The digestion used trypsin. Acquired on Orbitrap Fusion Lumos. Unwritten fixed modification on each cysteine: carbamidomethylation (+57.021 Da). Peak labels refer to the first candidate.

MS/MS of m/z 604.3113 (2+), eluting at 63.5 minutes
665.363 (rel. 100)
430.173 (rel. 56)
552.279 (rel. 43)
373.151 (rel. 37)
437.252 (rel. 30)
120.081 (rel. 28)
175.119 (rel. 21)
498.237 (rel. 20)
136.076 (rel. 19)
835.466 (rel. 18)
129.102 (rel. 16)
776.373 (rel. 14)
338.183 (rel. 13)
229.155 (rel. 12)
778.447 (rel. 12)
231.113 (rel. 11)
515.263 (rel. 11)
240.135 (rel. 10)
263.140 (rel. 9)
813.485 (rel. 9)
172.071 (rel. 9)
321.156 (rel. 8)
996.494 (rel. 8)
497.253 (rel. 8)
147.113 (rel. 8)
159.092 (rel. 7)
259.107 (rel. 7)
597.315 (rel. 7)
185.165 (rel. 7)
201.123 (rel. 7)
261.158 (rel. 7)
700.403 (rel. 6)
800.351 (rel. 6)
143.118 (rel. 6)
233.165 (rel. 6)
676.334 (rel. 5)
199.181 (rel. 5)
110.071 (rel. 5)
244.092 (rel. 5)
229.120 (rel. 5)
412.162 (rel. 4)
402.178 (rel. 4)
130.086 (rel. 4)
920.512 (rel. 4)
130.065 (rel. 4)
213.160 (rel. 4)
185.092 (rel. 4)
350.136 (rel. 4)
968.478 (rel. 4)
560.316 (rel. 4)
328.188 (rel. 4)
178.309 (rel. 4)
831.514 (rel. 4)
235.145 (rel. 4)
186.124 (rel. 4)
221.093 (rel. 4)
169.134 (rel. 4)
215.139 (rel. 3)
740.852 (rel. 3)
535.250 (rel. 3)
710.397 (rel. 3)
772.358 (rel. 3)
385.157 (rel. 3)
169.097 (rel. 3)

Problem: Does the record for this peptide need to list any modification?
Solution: Yes, it is modified: cyclisation to pyroglutamate on the N-terminus.

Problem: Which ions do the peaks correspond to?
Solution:
665.36 → y5
430.17 → b4
552.28 → y4
373.15 → b3
437.25 → y3
120.08 → imm(F)
175.12 → y1
136.08 → imm(Y)
835.47 → y7
338.18 → y2
778.45 → y6
231.11 → a2
263.14 → internal VY
172.07 → internal NG
321.16 → y2-17
259.11 → b2
201.12 → internal ID-28
229.12 → internal ID
412.16 → b4-18
402.18 → a4
328.19 → internal IDV
235.15 → internal VY-28
535.25 → y4-17

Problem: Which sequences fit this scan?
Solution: {"(-17.03)-QFNGIIDVYR": "99%"}

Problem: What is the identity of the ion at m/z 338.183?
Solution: Ion y2 is the peak at m/z 338.183: the last 2 residues (YR), charge 1+.

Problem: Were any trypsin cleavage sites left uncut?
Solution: Zero.

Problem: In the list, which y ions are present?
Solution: y1, y2, y3, y4, y5, y6 and y7.